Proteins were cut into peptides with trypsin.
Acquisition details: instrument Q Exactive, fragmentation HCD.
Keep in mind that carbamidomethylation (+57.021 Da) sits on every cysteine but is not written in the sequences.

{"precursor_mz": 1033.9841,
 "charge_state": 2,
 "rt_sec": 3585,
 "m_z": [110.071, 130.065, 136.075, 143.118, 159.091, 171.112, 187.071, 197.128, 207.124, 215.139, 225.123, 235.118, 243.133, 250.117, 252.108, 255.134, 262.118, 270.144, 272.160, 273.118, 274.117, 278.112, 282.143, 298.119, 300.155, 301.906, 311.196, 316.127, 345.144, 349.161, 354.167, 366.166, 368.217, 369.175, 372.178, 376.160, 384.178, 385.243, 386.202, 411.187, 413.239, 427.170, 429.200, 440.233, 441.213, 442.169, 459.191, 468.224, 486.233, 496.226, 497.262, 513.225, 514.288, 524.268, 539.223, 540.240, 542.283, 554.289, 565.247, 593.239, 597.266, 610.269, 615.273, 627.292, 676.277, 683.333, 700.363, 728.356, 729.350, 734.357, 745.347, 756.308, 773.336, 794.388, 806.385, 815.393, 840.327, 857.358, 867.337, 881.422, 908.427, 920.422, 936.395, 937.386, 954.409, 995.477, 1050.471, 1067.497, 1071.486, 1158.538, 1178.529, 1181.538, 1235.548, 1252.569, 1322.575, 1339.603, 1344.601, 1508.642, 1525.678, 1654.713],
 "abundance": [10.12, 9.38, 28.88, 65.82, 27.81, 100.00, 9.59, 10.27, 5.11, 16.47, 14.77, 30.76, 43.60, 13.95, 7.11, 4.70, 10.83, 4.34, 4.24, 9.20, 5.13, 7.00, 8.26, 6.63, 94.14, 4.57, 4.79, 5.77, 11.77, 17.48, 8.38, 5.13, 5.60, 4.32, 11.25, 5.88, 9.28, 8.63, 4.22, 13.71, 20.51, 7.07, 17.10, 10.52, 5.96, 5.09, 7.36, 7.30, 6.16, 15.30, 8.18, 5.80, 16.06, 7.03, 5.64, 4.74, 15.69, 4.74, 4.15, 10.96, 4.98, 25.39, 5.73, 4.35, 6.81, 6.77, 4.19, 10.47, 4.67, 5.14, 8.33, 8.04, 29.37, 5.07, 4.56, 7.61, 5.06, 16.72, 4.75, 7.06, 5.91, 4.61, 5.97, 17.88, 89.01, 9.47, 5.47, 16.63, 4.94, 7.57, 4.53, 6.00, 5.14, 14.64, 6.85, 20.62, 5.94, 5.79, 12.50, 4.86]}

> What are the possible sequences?
GLELEWSGQLPHNFNYY
Reliability: 99%

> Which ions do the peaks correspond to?
110.071 → imm. H
136.075 → imm. Y
143.118 → a2
159.091 → imm. W
171.112 → b2
207.124 → internal PH-CO
215.139 → internal LE-CO
225.123 → internal LE-H2O
235.118 → internal PH
243.133 → internal LE
250.117 → internal NY-CO
252.108 → internal HN
262.118 → internal NF
272.160 → a3
273.118 → internal SGQ
274.117 → internal WS
278.112 → internal NY
282.143 → b3-H2O
298.119 → internal EW-H2O
300.155 → b3
316.127 → internal EW
345.144 → y2
349.161 → internal PHN
354.167 → internal ELE-H2O
372.178 → internal ELE
376.160 → internal NFN
385.243 → a4
386.202 → internal SGQL
413.239 → b4
459.191 → y3
496.226 → internal PHNF
514.288 → a5
524.268 → b5-H2O
539.223 → internal NFNY
542.283 → b5
610.269 → internal PHNFN
700.363 → a6
728.356 → b6
773.336 → internal PHNFNY
815.393 → b7
840.327 → y6-NH3
857.358 → y6
937.386 → y7-NH3
954.409 → y7
1050.471 → y8-NH3
1067.497 → y8
1178.529 → y9-NH3
1235.548 → y10-NH3
1252.569 → y10
1322.575 → y11-NH3
1339.603 → y11
1508.642 → y12-NH3
1525.678 → y12
1654.713 → y13

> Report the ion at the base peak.
At m/z 171.112: b2, corresponding to the first 2 residues (GL), charge 1+.

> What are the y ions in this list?
y2, y3, y6, y7, y8, y10, y11, y12 and y13.

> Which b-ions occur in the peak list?
b2, b3, b4, b5, b6 and b7.

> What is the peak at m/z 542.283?
That's b5 at m/z 542.283, in other words the first 5 residues (GLELE), charge 1+.